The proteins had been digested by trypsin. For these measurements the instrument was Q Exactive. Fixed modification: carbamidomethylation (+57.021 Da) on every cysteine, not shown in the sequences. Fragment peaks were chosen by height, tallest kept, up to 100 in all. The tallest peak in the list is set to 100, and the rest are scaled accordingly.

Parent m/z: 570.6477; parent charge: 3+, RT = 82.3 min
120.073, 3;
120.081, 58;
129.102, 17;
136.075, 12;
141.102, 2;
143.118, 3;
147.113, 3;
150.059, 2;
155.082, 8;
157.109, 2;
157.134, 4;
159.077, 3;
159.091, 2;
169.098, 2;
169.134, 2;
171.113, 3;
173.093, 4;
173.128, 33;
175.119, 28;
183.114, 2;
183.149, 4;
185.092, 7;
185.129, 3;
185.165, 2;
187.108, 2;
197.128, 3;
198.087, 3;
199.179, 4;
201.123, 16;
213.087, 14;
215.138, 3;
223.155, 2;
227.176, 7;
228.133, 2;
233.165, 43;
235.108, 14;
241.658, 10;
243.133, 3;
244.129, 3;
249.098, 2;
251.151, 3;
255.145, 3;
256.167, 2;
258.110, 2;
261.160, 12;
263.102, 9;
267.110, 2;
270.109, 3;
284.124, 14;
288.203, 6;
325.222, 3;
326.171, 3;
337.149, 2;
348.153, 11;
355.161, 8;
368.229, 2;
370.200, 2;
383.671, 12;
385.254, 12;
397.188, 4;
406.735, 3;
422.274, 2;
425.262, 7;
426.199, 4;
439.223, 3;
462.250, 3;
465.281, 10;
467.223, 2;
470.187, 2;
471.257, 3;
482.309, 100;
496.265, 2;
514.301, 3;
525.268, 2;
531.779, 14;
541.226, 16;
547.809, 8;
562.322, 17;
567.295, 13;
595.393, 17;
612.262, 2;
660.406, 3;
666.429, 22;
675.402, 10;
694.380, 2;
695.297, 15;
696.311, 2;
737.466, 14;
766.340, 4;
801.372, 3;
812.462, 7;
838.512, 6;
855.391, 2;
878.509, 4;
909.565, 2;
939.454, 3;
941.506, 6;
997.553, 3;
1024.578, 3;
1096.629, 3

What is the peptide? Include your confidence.
LFPDAAADATAALPPLR
Estimated probability: 99%

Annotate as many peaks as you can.
ion	m/z
y4	482.309
F immonium	120.081
a2	233.165
y1	175.119
y6	666.429
y5	595.393
PDAAAD internal	541.226
y7	737.466
PD internal	213.087
PDA internal	284.124
b2	261.160
y3	385.254
y4-NH3	465.281
y4++	241.658
PDAA internal	355.161
AT-H2O internal	155.082
PD-CO internal	185.092
y2	288.203
y8	838.512
AL-CO internal	157.134
PDAAA internal	426.199
AT internal	173.093
y10	1024.578
ATA internal	244.129
b8	801.372
AL internal	185.129
y1-H2O	157.109
y3-NH3	368.229
AAL internal	256.167
DAA internal	258.110

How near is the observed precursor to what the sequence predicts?
Theoretical m/z 570.6455; mass error +3.8 ppm.

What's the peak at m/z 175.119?
For m/z 175.119, the assignment is y1: the last residue (R), charge 1+.